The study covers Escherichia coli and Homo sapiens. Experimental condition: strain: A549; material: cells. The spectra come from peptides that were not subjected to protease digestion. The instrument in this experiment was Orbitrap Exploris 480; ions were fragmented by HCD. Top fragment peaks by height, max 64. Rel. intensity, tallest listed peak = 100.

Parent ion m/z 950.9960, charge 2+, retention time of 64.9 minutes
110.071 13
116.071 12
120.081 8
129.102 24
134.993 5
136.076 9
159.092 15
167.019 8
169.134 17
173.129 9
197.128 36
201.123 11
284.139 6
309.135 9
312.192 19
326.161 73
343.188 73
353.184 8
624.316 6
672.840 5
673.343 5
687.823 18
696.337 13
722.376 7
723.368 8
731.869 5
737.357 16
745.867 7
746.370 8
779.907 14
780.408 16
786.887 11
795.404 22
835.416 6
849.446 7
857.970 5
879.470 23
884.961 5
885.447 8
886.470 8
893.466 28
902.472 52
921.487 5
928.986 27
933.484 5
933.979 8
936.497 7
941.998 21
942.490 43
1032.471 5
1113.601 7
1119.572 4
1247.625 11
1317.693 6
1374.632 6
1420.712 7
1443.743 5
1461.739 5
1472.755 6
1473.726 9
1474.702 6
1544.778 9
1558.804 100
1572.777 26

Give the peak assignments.
ion	m/z
y1 +P	116.071
y3 +PV	312.192
y10	1113.601
y12 +GF	1317.693
y14 +GS	1461.739
y15 +P	1558.804
y15++	779.907
b2 +WR	343.188
b12++	696.337
b13++ +V	745.867
b14++ +V	795.404
b16++ +PV	893.466
y2-H2O	197.128
y14-H2O	1443.743
y14-H2O++	722.376
y16-NH3++	849.446
b2-NH3	326.161
b12-NH3	1374.632
b12-NH3++	687.823
b13-NH3++	737.357
b14-NH3	1572.777
b14-NH3++	786.887
b15-NH3++	835.416
b16-NH3++	884.961
precursor-H2O++	941.998
precursor-NH3++	942.490
Imm-F	120.081
Imm-W	159.092
b13++ isotope	746.370
y15++ isotope	780.408

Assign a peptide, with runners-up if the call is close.
WRPGSGFTNTMRVVPVP 0.99

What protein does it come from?
Pyruvate kinase PKM (PKM, P14618, Homo sapiens), residues 515 to 531.